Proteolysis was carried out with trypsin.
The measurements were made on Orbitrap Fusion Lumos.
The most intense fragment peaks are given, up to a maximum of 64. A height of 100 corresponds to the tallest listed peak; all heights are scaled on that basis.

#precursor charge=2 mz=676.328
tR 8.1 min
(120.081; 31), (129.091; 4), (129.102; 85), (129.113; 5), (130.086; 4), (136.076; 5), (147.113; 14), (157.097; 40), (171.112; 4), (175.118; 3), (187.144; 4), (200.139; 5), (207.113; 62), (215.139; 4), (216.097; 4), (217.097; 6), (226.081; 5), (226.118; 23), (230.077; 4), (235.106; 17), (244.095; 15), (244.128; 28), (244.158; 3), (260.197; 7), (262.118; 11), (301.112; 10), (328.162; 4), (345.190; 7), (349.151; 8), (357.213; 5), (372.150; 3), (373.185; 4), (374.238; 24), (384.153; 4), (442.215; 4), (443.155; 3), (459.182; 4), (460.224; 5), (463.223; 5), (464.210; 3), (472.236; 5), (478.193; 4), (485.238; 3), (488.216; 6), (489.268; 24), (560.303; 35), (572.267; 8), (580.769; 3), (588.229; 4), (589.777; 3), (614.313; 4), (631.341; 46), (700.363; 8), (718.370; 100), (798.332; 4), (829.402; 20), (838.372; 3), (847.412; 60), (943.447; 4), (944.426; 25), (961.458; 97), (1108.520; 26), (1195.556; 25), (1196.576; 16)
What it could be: {"GVSFNESAADNLK": "99%"}
Modifications: none
Molecular formula: C57H90N16O22
Calculated mass: 1350.6416 Da
Bonds covered: 11 of 12
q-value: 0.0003
Fragment assignments:
mz,ion
147.11,y1
260.20,y2
374.24,y3
489.27,y4
560.30,y5
631.34,y6
718.37,y7
847.41,y8
961.46,y9
1108.52,y10
1195.56,y11
157.10,b2
244.13,b3
130.09,y1-NH3
357.21,y3-NH3
472.24,y4-NH3
614.31,y6-NH3
700.36,y7-H2O
829.40,y8-H2O
943.45,y9-H2O
944.43,y9-NH3
226.12,b3-H2O
373.19,b4-H2O
488.22,b5-NH3
129.10,a2
207.11,int. SF-CO
217.10,int. SF-H2O
230.08,int. DN
235.11,int. SF
262.12,int. FN
301.11,int. ADN
349.15,int. SFN
372.15,int. AADN
478.19,int. SFNE
120.08,Imm-F